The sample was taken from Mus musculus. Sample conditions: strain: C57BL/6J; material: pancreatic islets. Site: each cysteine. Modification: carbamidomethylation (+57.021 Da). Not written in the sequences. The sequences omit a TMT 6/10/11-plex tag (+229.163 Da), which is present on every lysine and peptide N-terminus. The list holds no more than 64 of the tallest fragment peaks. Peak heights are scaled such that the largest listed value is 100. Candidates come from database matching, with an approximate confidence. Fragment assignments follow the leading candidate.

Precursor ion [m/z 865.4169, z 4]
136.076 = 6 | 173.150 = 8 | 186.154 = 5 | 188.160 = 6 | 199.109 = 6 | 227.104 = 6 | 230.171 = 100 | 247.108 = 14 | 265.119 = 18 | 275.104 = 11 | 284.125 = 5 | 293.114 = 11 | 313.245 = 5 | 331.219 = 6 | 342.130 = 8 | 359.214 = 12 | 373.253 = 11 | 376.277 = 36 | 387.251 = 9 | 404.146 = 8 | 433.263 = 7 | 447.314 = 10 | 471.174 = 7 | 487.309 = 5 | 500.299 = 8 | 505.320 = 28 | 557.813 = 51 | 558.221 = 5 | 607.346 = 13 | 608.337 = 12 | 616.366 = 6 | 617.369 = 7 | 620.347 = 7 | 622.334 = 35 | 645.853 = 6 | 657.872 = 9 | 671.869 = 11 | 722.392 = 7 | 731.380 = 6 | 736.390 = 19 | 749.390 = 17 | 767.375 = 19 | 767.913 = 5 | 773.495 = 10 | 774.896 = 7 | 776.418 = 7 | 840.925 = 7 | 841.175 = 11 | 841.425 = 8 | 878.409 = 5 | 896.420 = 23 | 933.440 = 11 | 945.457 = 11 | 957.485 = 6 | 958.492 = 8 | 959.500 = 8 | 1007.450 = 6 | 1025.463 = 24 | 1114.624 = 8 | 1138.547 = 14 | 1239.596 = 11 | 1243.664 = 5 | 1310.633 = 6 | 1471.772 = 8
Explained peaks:
199.11 internal-PE-CO
227.10 internal-PE
230.17 whole tag
331.22 a1
342.13 internal-PED
359.21 b1
376.28 y1
387.25 b3²⁺
471.17 internal-PEDE
487.31 y2-H2O
500.30 b5²⁺
505.32 y2
557.81 b6²⁺
620.35 y3
622.33 b7²⁺
645.85 y7-H3PO4²⁺
671.87 b8²⁺
731.38 y4-H2O
736.39 b9²⁺
749.39 y4
773.50 b3
774.90 y9-H3PO4²⁺
840.93 prec-H3PO4⁴⁺
841.18 prec-H3PO4⁴⁺+i
841.43 prec-H3PO4⁴⁺+2i
933.44 y6-H3PO4
945.46 y12-H3PO4²⁺
957.49 internal-PEDEEK
1114.62 b6
1243.66 b7
1471.77 b9
Hits:
- EGKPEDEVEPEDEEKS[Phospho]DEDEK 99%
Elemental formula: C131[13C]16H233N28[15N]4O60P
Calculated mass: 3457.6321 Da
Mass error: +1.9 ppm
Intensity explained: 60%
Source protein: Transcription elongation factor A protein-like 3 (Tceal3, Q8R0A5)
Location: 15-35
Organism: Mus musculus
Residues the ladder does not order: G2-K3, P4-E5, P10-D17